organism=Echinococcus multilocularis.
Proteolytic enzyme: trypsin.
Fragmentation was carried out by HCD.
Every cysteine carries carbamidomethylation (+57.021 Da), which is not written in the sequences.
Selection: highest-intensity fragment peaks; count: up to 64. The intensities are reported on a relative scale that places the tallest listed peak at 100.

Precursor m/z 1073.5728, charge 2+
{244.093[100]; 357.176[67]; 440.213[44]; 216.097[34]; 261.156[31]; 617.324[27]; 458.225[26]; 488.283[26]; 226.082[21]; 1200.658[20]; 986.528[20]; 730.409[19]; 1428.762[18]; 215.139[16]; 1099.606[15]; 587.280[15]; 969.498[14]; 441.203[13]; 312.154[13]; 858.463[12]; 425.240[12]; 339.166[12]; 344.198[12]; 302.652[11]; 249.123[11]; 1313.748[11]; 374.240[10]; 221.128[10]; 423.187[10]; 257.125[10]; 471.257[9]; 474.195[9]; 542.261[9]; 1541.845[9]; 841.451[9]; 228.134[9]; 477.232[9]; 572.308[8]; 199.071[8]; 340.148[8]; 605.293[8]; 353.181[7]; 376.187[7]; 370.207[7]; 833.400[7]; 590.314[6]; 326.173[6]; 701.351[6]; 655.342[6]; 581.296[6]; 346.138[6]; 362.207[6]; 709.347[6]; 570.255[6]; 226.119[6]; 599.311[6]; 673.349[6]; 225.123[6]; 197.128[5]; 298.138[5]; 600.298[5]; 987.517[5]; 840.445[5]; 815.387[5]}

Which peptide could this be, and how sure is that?
  NELTFLDLTIQQIENLNK, near certain

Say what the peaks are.
197.128 (int(LT-H2O)), 215.139 (int(LT)), 216.097 (a2+), 221.128 (int(TF-CO)), 226.082 (b2-H2O+), 228.134 (int(NL)), 244.093 (b2+), 249.123 (int(TF)), 257.125 (int(QQ)), 261.156 (y2+), 339.166 (b3-H2O+), 340.148 (b3-NH3+), 344.198 (int(LTF-H2O)), 357.176 (b3+), 362.207 (int(LTF)), 370.207 (int(IQQ)), 374.240 (y3+), 376.187 (int(FLD)), 440.213 (b4-H2O+), 441.203 (b4-NH3+), 458.225 (b4+), 471.257 (y4-NH3+), 477.232 (int(TFLD)), 488.283 (y4+), 587.280 (b5-H2O+), 599.311 (y5-H2O+), 600.298 (y5-NH3+), 605.293 (b5+), 617.324 (y5+), 701.351 (b6-NH3+), 730.409 (y6+), 815.387 (b7-H2O+), 833.400 (b7+), 858.463 (y7+), 969.498 (y8-NH3+), 986.528 (y8+), 1099.606 (y9+), 1200.658 (y10+), 1313.748 (y11+), 1428.762 (y12+), 1541.845 (y13+)

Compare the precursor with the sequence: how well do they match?
Theoretical m/z = 1073.5732, thus error = -0.3 ppm.

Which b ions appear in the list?
b2, b3, b4, b5 and b7.

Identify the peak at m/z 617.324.
The peak at m/z 617.324 comes from y5+, that is, the last 5 residues (ENLNK), charge 1+.